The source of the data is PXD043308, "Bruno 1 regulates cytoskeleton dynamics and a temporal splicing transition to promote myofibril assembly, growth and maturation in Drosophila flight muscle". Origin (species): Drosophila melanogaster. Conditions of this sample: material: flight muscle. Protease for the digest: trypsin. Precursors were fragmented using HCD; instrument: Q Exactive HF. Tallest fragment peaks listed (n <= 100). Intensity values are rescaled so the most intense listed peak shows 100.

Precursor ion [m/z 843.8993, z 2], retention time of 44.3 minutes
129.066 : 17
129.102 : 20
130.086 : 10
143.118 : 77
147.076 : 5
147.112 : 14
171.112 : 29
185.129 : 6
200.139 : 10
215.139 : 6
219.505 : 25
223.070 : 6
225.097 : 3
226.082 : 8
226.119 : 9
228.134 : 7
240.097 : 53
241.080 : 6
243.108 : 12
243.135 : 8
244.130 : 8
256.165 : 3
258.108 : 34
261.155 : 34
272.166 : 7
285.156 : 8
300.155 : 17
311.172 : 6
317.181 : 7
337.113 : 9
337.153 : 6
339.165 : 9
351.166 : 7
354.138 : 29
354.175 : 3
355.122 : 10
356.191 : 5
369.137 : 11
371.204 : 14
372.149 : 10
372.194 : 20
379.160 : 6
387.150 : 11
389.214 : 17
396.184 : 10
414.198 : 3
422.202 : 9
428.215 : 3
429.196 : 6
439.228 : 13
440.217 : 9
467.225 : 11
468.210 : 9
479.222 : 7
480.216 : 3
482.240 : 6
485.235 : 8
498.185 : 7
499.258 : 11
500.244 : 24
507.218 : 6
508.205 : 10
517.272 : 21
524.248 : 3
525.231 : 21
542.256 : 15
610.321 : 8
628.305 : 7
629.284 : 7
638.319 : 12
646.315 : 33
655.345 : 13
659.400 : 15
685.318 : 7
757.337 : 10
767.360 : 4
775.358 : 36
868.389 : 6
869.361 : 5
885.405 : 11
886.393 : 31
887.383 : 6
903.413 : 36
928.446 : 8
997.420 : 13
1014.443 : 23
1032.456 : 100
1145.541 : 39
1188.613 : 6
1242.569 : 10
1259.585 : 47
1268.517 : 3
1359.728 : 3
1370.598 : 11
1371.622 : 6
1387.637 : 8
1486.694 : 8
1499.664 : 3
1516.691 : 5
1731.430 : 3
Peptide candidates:
- GIEQNIEQEEQQNK: 99%
Explained intensity: 71% | Bonds covered: 12 of 13 | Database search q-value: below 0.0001 | Protein's organism: Drosophila melanogaster | Observed mass: 1685.784 Da | Order not shown by the fragments: G1-I2
Peak labels:
129.102	y1-H2O
130.086	y1-NH3
143.118	a2
147.112	y1
171.112	b2
200.139	int(NI-CO)
215.139	int(IE-CO)
228.134	int(NI)
240.097	int(EQ-H2O)
243.108	int(QN)
243.135	int(IE)
244.130	y2-NH3
258.108	int(EQ)
261.155	y2
300.155	b3
354.138	int(EQN-H2O)
356.191	int(QNI)
369.137	int(EQE-H2O)
371.204	y3-H2O
372.149	int(EQN)
387.150	int(EQE)
389.214	y3
428.215	b4
485.235	int(IEQN)
499.258	y4-H2O
500.244	y4-NH3
517.272	y4
524.248	b5-H2O
525.231	b5-NH3
542.256	b5
628.305	y5-H2O
629.284	y5-NH3
638.319	b6-NH3
646.315	y5
655.345	b6
685.318	y11-H2O^2
767.360	b7-NH3
775.358	y6
885.405	y7-H2O
886.393	y7-NH3
903.413	y7
1014.443	y8-H2O
1032.456	y8
1145.541	y9
1242.569	y10-NH3
1259.585	y10
1387.637	y11
1499.664	y12-NH3
1516.691	y12